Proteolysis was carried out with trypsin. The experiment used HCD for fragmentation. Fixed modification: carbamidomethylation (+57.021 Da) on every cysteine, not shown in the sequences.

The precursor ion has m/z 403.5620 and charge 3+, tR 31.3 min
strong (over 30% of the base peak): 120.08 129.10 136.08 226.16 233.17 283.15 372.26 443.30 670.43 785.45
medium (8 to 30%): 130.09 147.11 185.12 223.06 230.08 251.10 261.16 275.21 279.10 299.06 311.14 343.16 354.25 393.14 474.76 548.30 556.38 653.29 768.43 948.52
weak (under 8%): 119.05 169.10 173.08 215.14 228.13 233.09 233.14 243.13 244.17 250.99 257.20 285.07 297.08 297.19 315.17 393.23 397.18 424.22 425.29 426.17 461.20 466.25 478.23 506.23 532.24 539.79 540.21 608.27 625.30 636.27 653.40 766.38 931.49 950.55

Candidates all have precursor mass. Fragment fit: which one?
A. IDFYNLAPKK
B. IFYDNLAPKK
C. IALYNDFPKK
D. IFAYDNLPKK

B

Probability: 99%
Ions assigned: 147.11 y1 | 275.21 y2 | 372.26 y3 | 443.30 y4 | 556.38 y5 | 670.43 y6 | 785.45 y7 | 948.52 y8 | 474.76 y8++ | 548.30 y9++ | 261.16 b2 | 424.22 b3 | 653.29 b5 | 766.38 b6 | 129.10 y1-H2O | 130.09 y1-NH3 | 257.20 y2-H2O | 354.25 y3-H2O | 425.29 y4-H2O | 653.40 y6-NH3 | 768.43 y7-NH3 | 931.49 y8-NH3 | 466.25 y8-NH3++ | 539.79 y9-NH3++ | 636.27 b5-NH3 | 233.17 a2 | 625.30 a5 | 169.10 int AP | 226.16 int PK | 228.13 int NL | 230.08 int DN | 251.10 int YD-CO | 279.10 int YD | 283.15 int FY-CO | 297.19 int APK | 311.14 int FY | 343.16 int DNL | 393.14 int YDN | 426.17 int FYD | 506.23 int YDNL | 540.21 int FYDN | 120.08 immonium F | 136.08 immonium Y